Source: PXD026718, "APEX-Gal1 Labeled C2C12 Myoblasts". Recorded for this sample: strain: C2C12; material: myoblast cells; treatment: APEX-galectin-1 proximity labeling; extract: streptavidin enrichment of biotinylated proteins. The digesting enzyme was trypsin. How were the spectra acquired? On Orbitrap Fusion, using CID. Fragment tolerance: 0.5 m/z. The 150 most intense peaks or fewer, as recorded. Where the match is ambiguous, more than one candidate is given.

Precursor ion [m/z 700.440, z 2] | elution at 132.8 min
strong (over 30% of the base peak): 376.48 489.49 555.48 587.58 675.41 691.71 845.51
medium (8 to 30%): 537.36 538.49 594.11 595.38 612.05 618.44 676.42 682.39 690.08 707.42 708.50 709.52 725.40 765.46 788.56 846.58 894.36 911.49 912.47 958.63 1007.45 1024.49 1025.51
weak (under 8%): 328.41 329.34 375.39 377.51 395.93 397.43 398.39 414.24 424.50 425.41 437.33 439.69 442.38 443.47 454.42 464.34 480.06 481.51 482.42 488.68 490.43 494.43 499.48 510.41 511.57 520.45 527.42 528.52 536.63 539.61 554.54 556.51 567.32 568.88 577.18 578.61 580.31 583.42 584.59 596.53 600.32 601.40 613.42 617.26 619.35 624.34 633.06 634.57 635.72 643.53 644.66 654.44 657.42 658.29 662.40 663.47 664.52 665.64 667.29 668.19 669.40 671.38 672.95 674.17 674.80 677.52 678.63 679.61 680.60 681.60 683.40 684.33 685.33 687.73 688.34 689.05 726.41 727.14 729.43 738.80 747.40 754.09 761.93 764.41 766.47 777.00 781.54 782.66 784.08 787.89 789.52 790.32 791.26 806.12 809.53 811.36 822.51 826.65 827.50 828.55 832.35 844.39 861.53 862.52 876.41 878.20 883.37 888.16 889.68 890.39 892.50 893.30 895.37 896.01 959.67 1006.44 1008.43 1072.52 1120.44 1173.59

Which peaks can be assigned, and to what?
675.41,y4+
691.71,p-H2O++
845.51,y6+
376.48,y1+
489.49,y2+
587.58,y9++
555.48,b5+
708.50,b7-NH3+
846.58,y6+ isotope
618.44,y3+
725.40,b7+
1024.49,b10+
788.56,y5+
676.42,y4+ isotope
911.49,b9+
1025.51,b10+ isotope
595.38,b6-NH3+
894.36,b9-NH3+
537.36,b5-H2O+
958.63,y7+
707.42,b7-H2O+
765.46,b8-NH3+
1007.45,b10-NH3+
912.47,b9+ isotope
709.52,b7-NH3+ isotope
490.43,y2+ isotope
442.38,b4+
789.52,y5+ isotope
377.51,y1+ isotope
619.35,y3+ isotope
726.41,b7+ isotope
556.51,b5+ isotope
1008.43,b10-NH3+ isotope
959.67,y7+ isotope
596.53,b6-NH3+ isotope
895.37,b9-NH3+ isotope
657.42,y4-H2O+
443.47,b4+ isotope
766.47,b8-NH3+ isotope

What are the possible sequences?
1. LLTNLGLGEIK(+229.16) | 0.99

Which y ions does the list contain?
y1, y2, y3, y4, y5, y6, y7 and y9.

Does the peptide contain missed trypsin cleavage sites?
No missed sites.

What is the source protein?
Zinc transporter ZIP10 (Slc39a10, Q6P5F6), residues 85 to 95.